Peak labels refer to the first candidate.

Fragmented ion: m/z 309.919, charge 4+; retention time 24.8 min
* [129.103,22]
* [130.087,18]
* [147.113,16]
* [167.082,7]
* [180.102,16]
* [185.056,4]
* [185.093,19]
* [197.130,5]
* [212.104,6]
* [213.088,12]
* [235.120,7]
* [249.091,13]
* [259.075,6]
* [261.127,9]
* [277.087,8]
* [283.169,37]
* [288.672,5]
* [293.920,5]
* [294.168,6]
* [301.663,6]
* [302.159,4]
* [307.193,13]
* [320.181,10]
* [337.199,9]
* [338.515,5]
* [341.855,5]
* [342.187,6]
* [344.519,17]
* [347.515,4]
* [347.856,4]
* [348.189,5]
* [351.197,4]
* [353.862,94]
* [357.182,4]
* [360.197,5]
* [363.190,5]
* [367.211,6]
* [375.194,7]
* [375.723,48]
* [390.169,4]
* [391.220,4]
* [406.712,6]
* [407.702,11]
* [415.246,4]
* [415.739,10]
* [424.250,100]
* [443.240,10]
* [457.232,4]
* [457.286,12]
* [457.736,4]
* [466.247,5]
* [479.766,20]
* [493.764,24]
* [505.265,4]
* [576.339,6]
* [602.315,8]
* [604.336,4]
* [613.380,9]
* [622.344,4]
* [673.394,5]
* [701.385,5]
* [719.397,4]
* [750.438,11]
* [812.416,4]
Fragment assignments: y1 +K 147.113, y5 613.380, y5^2 307.193, y6 +H 750.438, y6^2 375.723, y7^2 +P 424.250, y7^3 283.169, y9^3 +M(+15.99)E 375.194, b2 +IM(+15.99) 261.127, b3 +E 390.169, y1-18 129.103, y1-17 130.087, y6-17^2 367.211, y7-17^2 415.739, y8-18^2 479.766, b2-64 197.130, p-64^4 293.920, internal-PN 212.104, internal-PH 235.120, internal-M(+15.99)E-28 249.091, internal-M(+15.99)E-18 259.075, internal-M(+15.99)E 277.087, internal-HR 294.168, internal-PHR 391.220, internal-HRPN 505.265, internal-PHRPN 602.315, internal-PHRPNV 701.385
Likeliest peptide: IM(+15.99)EPHRPNVK
Certainty: high, 99%
Formula: C53H89N17O15S
Cleavages seen: 6 of 9

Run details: The sample was prepared from Homo sapiens. Fragmentation method: HCD.